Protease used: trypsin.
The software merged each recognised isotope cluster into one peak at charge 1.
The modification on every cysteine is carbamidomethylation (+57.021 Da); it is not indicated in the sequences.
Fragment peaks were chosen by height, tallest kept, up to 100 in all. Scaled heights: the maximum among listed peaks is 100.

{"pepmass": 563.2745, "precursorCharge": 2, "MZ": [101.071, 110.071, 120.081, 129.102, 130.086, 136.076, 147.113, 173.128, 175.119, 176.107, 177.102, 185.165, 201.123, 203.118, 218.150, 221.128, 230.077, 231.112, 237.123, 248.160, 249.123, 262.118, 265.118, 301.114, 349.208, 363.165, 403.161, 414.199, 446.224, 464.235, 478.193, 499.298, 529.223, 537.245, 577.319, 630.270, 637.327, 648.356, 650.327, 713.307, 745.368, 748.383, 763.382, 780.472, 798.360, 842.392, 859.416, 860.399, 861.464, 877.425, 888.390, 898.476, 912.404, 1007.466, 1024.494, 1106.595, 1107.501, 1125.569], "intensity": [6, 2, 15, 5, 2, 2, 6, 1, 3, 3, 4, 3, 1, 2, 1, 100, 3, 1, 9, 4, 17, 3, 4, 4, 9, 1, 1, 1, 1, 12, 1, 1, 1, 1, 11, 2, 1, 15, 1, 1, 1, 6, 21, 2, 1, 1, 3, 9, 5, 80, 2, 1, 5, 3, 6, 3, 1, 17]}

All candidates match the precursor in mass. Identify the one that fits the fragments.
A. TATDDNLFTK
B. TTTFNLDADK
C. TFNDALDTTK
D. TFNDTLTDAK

Best fit: C
b and y ions that find a matching peak: 3 for A, 2 for B, 12 for C and 9 for D.

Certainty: almost certain, 99%
Fragment matches: 221.13 (a2), 877.43 (y8), 763.38 (y7), 249.12 (b2), 120.08 (imm(F)), 648.36 (y6), 464.24 (y4), 577.32 (y5), 860.40 (y8-NH3), 349.21 (y3), 147.11 (y1), 1024.49 (y9), 129.10 (y1-H2O), 248.16 (y2), 301.11 (int. NDA), 230.08 (int. ND), 262.12 (int. FN), 859.42 (y8-H2O), 1007.47 (y9-NH3), 130.09 (y1-NH3), 478.19 (b4), 414.20 (int. NDAL), 745.37 (y7-H2O), 446.22 (y4-H2O), 231.11 (b2-H2O), 363.17 (b3)